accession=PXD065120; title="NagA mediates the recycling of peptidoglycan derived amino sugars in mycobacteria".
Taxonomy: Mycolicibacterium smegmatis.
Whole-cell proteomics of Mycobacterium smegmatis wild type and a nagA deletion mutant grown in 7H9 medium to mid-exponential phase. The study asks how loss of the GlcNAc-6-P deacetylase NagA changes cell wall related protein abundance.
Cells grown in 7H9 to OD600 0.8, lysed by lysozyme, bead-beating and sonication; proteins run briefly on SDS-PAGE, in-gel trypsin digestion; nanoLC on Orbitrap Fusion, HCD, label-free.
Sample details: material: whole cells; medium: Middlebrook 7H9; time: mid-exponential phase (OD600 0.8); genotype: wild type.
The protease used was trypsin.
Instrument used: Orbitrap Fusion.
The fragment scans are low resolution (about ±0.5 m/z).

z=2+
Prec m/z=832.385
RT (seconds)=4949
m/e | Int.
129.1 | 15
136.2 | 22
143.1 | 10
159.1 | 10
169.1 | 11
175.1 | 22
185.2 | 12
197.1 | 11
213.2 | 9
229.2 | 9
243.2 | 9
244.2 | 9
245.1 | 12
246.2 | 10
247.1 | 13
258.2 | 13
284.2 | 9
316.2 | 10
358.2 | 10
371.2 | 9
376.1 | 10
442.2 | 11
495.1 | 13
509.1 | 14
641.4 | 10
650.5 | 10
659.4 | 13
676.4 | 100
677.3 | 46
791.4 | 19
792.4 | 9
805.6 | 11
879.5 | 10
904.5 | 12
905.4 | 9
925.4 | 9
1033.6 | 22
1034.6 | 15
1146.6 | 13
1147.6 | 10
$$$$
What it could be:
1. AAMDELEIDPAFGER | 0.99
PTMs: none; Calculated monoisotopic mass: 1662.7559 Da; Intensity explained: 52%; Backbone bonds with an ion: 7 of 14; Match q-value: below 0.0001; Protein match: FeS assembly ATPase SufC (sufC, A0QX01); Location: 130-144; Precursor neutral mass: 1662.755 Da; Residues whose order the peaks leave open: M3-E5, P10-E14
Fragment ions: 676.4 [y6], 677.3 [y6 iso1], 1033.6 [y9], 175.1 [y1], 791.4 [y7], 1034.6 [y9 iso1], 1146.6 [y10], 659.4 [y6-NH3], 904.5 [y8], 143.1 [b2], 1147.6 [y10 iso1], 371.2 [b4-H2O], 792.4 [y7 iso1], 905.4 [y8 iso1]